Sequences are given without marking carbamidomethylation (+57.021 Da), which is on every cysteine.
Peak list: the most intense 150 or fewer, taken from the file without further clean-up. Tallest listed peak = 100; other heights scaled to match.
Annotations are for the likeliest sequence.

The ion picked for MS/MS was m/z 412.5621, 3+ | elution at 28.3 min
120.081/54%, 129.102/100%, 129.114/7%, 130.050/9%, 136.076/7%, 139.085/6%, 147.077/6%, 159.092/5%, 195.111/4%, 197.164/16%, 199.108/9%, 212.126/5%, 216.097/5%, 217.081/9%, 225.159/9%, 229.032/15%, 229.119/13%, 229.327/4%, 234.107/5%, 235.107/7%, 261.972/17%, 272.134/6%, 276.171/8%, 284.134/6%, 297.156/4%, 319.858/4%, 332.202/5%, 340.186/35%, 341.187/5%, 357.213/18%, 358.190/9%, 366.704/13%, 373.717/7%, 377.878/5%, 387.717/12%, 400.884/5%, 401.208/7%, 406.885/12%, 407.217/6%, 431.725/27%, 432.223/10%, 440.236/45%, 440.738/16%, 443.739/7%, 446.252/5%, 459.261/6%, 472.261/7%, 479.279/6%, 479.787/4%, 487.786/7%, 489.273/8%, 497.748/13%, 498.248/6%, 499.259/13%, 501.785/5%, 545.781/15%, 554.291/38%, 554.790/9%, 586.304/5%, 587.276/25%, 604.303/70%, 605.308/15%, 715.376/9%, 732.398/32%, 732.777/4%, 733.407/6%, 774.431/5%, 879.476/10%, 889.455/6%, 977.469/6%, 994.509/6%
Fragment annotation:
immonium F	120.08
immonium R	129.11
y2-H2O	216.10
y2-NH3	217.08
b2-NH3	225.16
internal-LD	229.12
y2	234.11
internal-DR	272.13
internal-FK	276.17
b3-NH3	340.19
b3-NH3 13C	341.19
b3	357.21
y6-NH3^2	358.19
y6^2	366.70
precursor-NH3^3	406.89
precursor-NH3^3 13C	407.22
y7-NH3^2	431.73
y7-NH3^2 13C	432.22
y7^2	440.24
y7^2 13C	440.74
b7-NH3^2	443.74
y4-NH3	472.26
y4	489.27
y8^2	497.75
y8^2 13C	498.25
internal-DRVQ	499.26
b8^2	501.79
y9-NH3^2	545.78
y9^2	554.29
y9^2 13C	554.79
y5-H2O	586.30
y5-NH3	587.28
y5	604.30
y5 13C	605.31
y6-NH3	715.38
y6	732.40
y6 13C	733.41
y7	879.48
y8-NH3	977.47
y8	994.51
Possible sequences:
#1 KLDFKDRVQS (confidence 99%)
Modifications: none | Molecular formula: C54H90N16O17 | Theoretical neutral mass: 1234.6670 Da | Intensity explained: 66% | Cleavages seen: 7 of 9 | From protein: Microtubule-associated protein tau (MAPT, P10636) | Taxon: Homo sapiens | Measured neutral mass: 1234.664 Da | Order not shown by the fragments: R7-V8, Q9-S10

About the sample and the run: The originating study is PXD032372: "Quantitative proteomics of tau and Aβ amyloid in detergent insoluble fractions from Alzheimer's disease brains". Sample origin: Homo sapiens. Sample conditions: material: frontal cortex; clinical group: Alzheimer's disease. Protease used: Lys-N. The instrument was Orbitrap Eclipse, and the fragmentation method was HCD.